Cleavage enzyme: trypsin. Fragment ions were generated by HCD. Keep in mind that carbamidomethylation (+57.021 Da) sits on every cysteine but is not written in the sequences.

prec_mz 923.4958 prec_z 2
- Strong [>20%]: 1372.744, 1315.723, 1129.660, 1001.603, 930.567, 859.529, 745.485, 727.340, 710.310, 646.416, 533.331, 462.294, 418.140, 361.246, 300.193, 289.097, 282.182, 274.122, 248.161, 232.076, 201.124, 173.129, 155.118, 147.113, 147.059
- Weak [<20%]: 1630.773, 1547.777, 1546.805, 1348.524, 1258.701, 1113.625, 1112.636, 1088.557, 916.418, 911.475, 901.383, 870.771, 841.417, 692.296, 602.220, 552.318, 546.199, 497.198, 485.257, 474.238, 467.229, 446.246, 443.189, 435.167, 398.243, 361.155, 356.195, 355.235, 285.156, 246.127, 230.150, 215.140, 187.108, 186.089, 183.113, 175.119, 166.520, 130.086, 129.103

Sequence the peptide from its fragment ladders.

The precursor appears at m/z 923.4958 with charge 2+; its neutral mass is 1844.977 Da.

The y series goes from the C-terminus, and its starting value is water plus a proton (19.018):
y1 147.113: +128.095 = K
y2 248.161: +101.048 = T
y3 361.246: +113.085 = L/I
y4 462.294: +101.048 = T
y5 533.331: +71.037 = A
y6 646.416: +113.085 = L/I
y7 745.485: +99.069 = V
y8 859.529: +114.044 = N
y9 930.567: +71.038 = A
y10 1001.603: +71.036 = A
y11 1129.660: +128.057 = Q
y12 1258.701: +129.041 = E
y13 1315.723: +57.022 = G
y14 1372.744: +57.021 = G
MH+ - last y ion: 473.24 = residues not identified by this step

With a proton (1.007) as the starting point, the b ladder from the N-terminus reads:
b ion 474.238: +473.231 = residues not identified by this step
b ion 916.418: +442.180 = residues not identified by this step

So far the sequence reads [473.231 Da]GGEQAANVLATLTK, with masses in place of the unread parts. Leu and Ile weigh the same, so both are written L.

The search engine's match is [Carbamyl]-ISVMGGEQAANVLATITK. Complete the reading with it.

Gap 473.231 -> [Carbamyl]-ISVM (473.231)
The whole peptide comes to 1844.967 Da, against 1844.977 measured.

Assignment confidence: 99%
Ions assigned: 147.113 y1, 248.161 y2, 361.246 y3, 462.294 y4, 533.331 y5, 646.416 y6, 745.485 y7, 859.529 y8, 930.567 y9, 1001.603 y10, 1129.660 y11, 1258.701 y12, 1315.723 y13, 1372.744 y14, 474.238 b4, 916.418 b9, 130.086 y1-17, 230.150 y2-18, 1112.636 y11-17, 129.103 a1, 446.246 a4, 186.089 internal-AN, 187.108 internal-SV, 215.140 internal-TI, 285.156 internal-ANV, 356.195 internal-AANV, 398.243 internal-ANVL